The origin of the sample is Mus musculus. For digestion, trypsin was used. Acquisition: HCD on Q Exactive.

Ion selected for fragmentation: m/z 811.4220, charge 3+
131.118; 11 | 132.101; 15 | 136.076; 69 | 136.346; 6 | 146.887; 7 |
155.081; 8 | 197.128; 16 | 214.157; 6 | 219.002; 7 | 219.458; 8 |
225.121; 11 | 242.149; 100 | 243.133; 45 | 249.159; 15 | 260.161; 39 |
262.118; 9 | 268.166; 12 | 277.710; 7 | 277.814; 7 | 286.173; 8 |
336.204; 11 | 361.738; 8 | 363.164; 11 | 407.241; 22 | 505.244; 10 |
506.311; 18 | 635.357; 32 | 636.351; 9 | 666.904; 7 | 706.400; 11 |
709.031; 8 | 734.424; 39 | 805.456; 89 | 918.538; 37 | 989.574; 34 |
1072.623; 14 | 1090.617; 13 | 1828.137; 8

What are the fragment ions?
132.10 y1 +L, 260.16 y2 +Q, 336.20 b3 +VVH, 407.24 b4 +A, 506.31 b5 +V, 635.36 b6 +E, 734.42 b7 +V, 805.46 b8 +A, 918.54 b9 +L, 989.57 b10 +A, 1090.62 b11 +T, 242.15 y2-H2O, 243.13 y2-NH3, 1072.62 b11-H2O, 262.12 int(FN), 136.08 imm. Y

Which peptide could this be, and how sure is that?
1) VVHAVEVALATFNAESNGSYLQL, probability 0.99

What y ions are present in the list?
y1 and y2.

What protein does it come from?
Alpha-2-HS-glycoprotein (AHSG, P12763, Bos taurus), residues 160 to 182.

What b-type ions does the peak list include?
b3, b4, b5, b6, b7, b8, b9, b10 and b11.